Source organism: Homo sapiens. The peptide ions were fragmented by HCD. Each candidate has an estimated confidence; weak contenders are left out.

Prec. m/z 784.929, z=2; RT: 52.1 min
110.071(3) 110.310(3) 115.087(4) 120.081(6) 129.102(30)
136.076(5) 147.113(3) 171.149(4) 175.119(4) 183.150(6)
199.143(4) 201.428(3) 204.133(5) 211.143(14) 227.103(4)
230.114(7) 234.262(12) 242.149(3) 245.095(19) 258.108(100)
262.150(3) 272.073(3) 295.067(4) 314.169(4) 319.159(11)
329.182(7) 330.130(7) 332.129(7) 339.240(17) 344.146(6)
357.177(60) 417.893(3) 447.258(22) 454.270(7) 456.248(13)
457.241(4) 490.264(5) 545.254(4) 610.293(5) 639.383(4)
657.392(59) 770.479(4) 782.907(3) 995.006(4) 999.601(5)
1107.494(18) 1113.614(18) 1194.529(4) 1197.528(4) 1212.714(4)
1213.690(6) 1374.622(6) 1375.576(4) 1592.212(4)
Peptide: [Carbamyl]-DVVVDDLLPIKDGK
Confidence in the match: near certain
Modified residues: carbamylation on the N-terminus
Backbone bonds with an ion: 9 of 13
Protein match: Calpain-1 catalytic subunit (CAPN1, P07384)
Organism: Homo sapiens
Ions assigned:
y(1)-H2O 129.102
y(1) 147.113
VV-CO internal 171.149
LP-CO internal 183.150
VV internal 199.143
y(2) 204.133
LP internal 211.143
a(2) 230.114
b(2) 258.108
VVD internal 314.169
y(3) 319.159
a(3) 329.182
VDD internal 330.130
PIK internal 339.240
DDL internal 344.146
b(3) 357.177
y(4) 447.258
b(4) 456.248
y(6)-H2O 639.383
y(6) 657.392
y(7) 770.479
y(10) 1113.614